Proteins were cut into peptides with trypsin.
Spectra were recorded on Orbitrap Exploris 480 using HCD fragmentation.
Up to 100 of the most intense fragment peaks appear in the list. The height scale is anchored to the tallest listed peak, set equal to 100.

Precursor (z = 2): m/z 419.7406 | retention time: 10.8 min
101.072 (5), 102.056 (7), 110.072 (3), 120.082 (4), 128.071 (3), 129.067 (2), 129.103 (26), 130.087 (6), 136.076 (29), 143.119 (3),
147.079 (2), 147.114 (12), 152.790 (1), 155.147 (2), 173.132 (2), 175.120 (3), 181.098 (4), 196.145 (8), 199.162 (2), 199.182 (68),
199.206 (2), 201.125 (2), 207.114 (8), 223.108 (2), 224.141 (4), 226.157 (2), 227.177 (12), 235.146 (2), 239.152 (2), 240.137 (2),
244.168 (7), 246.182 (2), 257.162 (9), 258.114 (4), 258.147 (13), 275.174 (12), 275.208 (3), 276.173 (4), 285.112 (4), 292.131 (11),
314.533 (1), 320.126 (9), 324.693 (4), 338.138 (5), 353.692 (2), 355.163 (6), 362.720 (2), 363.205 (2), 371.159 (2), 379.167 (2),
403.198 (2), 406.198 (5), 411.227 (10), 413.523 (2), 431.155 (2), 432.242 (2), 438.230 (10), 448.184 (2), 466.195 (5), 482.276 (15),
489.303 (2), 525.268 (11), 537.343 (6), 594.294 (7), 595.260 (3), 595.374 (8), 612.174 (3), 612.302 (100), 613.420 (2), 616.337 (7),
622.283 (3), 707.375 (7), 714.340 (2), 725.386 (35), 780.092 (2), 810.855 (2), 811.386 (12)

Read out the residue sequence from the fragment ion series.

The precursor sits at m/z 419.7406 with charge 2+, so the neutral mass is 837.467 Da.

Beginning at water plus a proton (19.018), read the y ions from the C-terminus:
y1 147.114: +128.096 = K
y2 275.174: +128.060 = Q
y3 438.230: +163.056 = Y
y4 525.268: +87.038 = S
y5 612.302: +87.034 = S
y6 725.386: +113.084 = L/I
Final y -> MH+: 113.09 = L/I

The peptide assignment is LLSSYQK, for which the calculated mass is 837.460 Da. Note that the steps do not separate L from I.

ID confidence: 99%
Ions assigned: 101.07 = Imm-Q; 129.10 = y1-18; 130.09 = y1-17; 136.08 = Imm-Y; 147.11 = y1; 199.18 = a2; 201.13 = int. LS; 227.18 = b2; 257.16 = y2-18; 258.15 = y2-17; 275.17 = y2; 292.13 = int. YQ; 320.13 = int. SSY-18; 338.14 = int. SSY; 411.23 = p-17^2; 438.23 = y3; 466.20 = int. SSYQ; 525.27 = y4; 594.29 = y5-18; 612.30 = y5; 707.38 = y6-18; 725.39 = y6